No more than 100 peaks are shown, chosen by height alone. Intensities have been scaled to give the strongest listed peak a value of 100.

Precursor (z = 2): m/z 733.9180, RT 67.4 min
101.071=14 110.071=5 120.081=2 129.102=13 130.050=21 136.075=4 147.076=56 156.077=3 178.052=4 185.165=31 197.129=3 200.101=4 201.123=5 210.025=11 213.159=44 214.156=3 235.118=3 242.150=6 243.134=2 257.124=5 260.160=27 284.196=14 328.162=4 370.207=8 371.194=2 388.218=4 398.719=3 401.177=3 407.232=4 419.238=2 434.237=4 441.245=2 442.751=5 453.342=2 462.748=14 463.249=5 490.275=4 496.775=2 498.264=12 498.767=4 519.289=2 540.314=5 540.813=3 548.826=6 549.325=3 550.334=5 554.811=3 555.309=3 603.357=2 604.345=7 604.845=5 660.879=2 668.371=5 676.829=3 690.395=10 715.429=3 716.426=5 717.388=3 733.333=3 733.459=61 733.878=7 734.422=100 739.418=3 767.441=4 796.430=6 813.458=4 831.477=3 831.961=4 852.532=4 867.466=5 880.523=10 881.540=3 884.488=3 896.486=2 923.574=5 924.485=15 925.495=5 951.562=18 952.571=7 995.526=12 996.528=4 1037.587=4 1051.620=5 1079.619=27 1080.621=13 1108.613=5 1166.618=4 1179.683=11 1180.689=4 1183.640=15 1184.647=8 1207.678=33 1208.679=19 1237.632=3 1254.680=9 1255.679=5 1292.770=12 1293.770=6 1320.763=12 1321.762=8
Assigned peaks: y1 +Q at 147.08, y2 +I at 260.16, y3 +Q at 388.22, y10 at 1183.64, y11 +A at 1254.68, b2 +VL at 213.16, b3 +A at 284.20, b7 at 767.44, b8 +L at 880.52, b9 +A at 951.56, b10 +Q at 1079.62, b10++ at 540.31, b11 +Q at 1207.68, b11++ at 604.35, b12 +I at 1320.76, b12++ at 660.88, y1-NH3 at 130.05, y2-H2O at 242.15, y2-NH3 at 243.13, y3-H2O at 370.21, y3-NH3 at 371.19, y4-H2O at 498.26, y10-NH3 at 1166.62, a2 at 185.17, a8 at 852.53, a10 at 1051.62, a11 at 1179.68, a12 at 1292.77, internal-AQ at 200.10, internal-QQ at 257.12, internal-AQQ at 328.16, internal-LAQQ at 441.25, internal-PTRELA at 668.37, immonium Q at 101.07, b10++ iso1 at 540.81, b11++ iso1 at 604.85, b9 iso1 at 952.57, b10 iso1 at 1080.62, a11 iso1 at 1180.69, y10 iso1 at 1184.65, b11 iso1 at 1208.68, y11 iso1 at 1255.68, a12 iso1 at 1293.77, b12 iso1 at 1321.76
Suggested sequence: VLAPTRELAQQIQ, probability 99%
Chemical formula: C64H111N19O20
Precursor error: -2.6 ppm
Bonds covered: 8 of 12
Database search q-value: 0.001
Neutral mass: 1465.821 Da
Specificity: one end was not made by the enzyme
Order not fixed by the main ion series: V1-L2, P4-E7

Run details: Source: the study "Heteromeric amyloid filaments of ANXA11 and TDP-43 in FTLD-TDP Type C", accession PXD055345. The sample comes from Homo sapiens. Sample conditions: material: prefrontal cortex, sarkosyl-insoluble filament extract; clinical group: FTLD-TDP type C; extract: sarkosyl-insoluble, chymotrypsin digest; fraction: 4. The digest was prepared with chymotrypsin. Acquisition details: instrument Q Exactive Plus, fragmentation HCD.